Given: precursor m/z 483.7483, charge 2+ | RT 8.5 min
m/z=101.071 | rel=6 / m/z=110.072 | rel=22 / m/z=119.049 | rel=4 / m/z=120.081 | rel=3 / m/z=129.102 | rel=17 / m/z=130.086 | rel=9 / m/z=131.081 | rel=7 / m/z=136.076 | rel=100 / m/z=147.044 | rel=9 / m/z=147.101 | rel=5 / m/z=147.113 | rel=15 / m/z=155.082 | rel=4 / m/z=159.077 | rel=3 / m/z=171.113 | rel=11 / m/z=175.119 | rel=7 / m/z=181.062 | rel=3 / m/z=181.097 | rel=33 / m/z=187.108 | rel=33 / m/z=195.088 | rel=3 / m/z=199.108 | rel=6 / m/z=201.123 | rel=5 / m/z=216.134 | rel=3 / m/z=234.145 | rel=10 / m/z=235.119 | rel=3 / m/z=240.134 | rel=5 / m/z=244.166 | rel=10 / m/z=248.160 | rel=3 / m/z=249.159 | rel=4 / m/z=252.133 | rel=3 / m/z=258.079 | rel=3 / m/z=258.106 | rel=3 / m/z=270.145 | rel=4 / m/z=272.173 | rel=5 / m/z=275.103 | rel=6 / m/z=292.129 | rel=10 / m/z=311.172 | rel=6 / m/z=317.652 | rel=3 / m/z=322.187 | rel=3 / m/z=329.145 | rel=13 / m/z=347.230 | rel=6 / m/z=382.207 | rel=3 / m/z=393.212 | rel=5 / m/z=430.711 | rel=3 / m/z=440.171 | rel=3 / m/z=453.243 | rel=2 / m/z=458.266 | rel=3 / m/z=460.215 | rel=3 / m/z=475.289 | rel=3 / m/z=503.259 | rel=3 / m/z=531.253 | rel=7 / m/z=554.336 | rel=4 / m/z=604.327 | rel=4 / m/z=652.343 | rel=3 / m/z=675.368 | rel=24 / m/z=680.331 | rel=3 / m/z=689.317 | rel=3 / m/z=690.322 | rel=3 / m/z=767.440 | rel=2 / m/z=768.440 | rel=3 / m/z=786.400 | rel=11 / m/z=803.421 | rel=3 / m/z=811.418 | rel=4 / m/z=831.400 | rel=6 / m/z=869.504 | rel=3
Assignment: YQAEQLSK (0.99)
PTMs: none
Monoisotopic mass: 965.4818 Da
Precursor mass error: +0.2 ppm
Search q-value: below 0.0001
Protein's organism: Chlamydomonas reinhardtii
Measured neutral mass: 965.482 Da
Identified fragments: 101.071 [Q immonium] | 129.102 [y1-H2O] | 130.086 [y1-NH3] | 136.076 [Y immonium] | 147.113 [y1] | 201.123 [int LS] | 216.134 [y2-H2O] | 234.145 [y2] | 275.103 [b2-NH3] | 292.129 [b2] | 329.145 [int QAE] | 347.230 [y3] | 393.212 [y7-H2O^2] | 458.266 [y4-NH3] | 475.289 [y4] | 604.327 [y5] | 675.368 [y6] | 786.400 [y7-NH3] | 803.421 [y7]

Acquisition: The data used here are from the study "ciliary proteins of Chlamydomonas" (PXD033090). Sample: Chlamydomonas reinhardtii. Experimental condition: strain: 21gr (CC-1690, mt+); genotype: wild type; material: cilia. Digestion of the proteins employed trypsin. Acquisition details: instrument Q Exactive HF, fragmentation HCD.